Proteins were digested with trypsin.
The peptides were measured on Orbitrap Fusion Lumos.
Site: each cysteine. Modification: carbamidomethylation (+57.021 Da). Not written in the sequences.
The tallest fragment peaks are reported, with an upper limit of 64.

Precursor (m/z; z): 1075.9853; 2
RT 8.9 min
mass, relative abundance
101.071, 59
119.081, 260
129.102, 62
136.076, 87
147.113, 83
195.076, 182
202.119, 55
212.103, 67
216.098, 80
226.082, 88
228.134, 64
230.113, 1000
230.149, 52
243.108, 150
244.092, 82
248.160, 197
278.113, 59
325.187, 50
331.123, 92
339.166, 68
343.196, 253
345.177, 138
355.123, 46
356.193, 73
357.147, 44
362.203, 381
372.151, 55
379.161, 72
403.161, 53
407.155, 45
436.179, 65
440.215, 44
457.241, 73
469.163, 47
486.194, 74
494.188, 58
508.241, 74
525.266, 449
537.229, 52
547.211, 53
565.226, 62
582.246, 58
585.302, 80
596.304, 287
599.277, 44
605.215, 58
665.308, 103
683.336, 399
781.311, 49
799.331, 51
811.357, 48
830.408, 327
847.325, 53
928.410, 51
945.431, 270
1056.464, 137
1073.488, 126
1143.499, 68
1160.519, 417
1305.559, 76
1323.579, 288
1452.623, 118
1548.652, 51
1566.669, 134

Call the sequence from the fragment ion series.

For the precursor at m/z 1075.9853 in charge state 2+, the neutral mass is 2149.956 Da.

Reading from the C-terminal end, the y series starts at water plus a proton (19.018):
y1 147.113: +128.095 = K
y2 248.160: +101.047 = T
y3 362.203: +114.043 = N
y4 525.266: +163.063 = Y
y5 596.304: +71.038 = A
y6 683.336: +87.032 = S
y7 830.408: +147.072 = F
y8 945.431: +115.023 = D
y9 1073.488: +128.057 = Q
y10 1160.519: +87.031 = S
y11 1323.579: +163.060 = Y
y12 1452.623: +129.044 = E
y13 1566.669: +114.046 = N
Final y -> MH+: 584.29 = an unresolved gap

b series (read from the N-terminus; start 1.007, a proton):
b2 230.113: +229.106 = possibly Q + T
b3 343.196: +113.083 = L/I
b4 457.241: +114.045 = N
b5 585.302: +128.061 = Q

So far the sequence reads {229.106}LNQNEYSQDFSAYNTK, with masses in place of the unread parts. L = Leu or Ile.

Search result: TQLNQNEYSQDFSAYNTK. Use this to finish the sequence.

TQ accounts for the 229.106 gap (calc. 229.106).
Calculated mass 2149.955 Da; observed 2149.956 Da.

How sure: secure, 99%
Fragment annotation: 147.113 [y1] | 248.160 [y2] | 362.203 [y3] | 525.266 [y4] | 596.304 [y5] | 683.336 [y6] | 830.408 [y7] | 945.431 [y8] | 1073.488 [y9] | 1160.519 [y10] | 1323.579 [y11] | 1452.623 [y12] | 1566.669 [y13] | 230.113 [b2] | 343.196 [b3] | 457.241 [b4] | 585.302 [b5] | 129.102 [y1-H2O] | 230.149 [y2-H2O] | 345.177 [y3-NH3] | 508.241 [y4-NH3] | 928.410 [y8-NH3] | 1056.464 [y9-NH3] | 1143.499 [y10-NH3] | 1548.652 [y13-H2O] | 212.103 [b2-H2O] | 325.187 [b3-H2O] | 440.215 [b4-NH3] | 811.357 [b7-NH3] | 202.119 [a2] | 216.098 [int SQ] | 226.082 [int NE-H2O] | 228.134 [int LN] | 243.108 [int NQ] | 244.092 [int NE] | 278.113 [int YN] | 331.123 [int SQD] | 356.193 [int QLN] | 372.151 [int QNE] | 379.161 [int YSQ] | 407.155 [int NEY] | 436.179 [int SAYN] | 486.194 [int NQNE] | 494.188 [int NEYS] | 101.071 [imm. Q] | 136.076 [imm. Y]